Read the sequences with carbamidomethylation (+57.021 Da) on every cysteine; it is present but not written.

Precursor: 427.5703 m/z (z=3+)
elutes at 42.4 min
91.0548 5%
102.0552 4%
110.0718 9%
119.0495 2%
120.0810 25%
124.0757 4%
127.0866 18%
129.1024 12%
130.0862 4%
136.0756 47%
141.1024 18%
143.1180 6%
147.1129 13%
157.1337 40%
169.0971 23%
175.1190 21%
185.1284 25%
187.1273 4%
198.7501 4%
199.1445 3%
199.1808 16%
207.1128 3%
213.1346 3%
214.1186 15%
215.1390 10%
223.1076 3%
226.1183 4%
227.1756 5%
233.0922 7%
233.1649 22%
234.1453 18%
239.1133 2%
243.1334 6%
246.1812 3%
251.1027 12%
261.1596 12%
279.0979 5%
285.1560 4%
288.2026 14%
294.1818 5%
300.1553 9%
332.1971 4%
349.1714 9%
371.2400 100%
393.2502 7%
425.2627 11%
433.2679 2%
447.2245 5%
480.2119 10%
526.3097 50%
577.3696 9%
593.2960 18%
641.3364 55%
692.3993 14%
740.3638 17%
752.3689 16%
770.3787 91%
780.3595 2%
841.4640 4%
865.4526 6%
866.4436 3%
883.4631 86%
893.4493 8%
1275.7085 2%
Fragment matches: immonium E (102.0552), immonium H (110.0718), y_1 (175.1190), y_3^2 (213.1346), b_2 (214.1186), b_3 (285.1560), y_2 (288.2026), y_3 (425.2627), y_4 (526.3097), y_5 (641.3364), y_6-18 (752.3689), y_6 (770.3787), y_7-18 (865.4526), y_7-17 (866.4436), y_7 (883.4631)
ID: NVALLEDTHLR
Assignment confidence: almost certain
Chemical formula: C55H93N17O18
Calculated monoisotopic mass: 1279.6884 Da
Precursor mass error: +0.5 ppm
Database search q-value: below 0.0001
Protein: Fragile X related 2, frx2 (A0A3Q0KCP9)
Location: 229-239
Protein's organism: Schistosoma mansoni

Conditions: Source organism: Schistosoma mansoni. Sample details: material: esophageal fragment; time: adult, 45 days after mouse infection. enzyme=trypsin.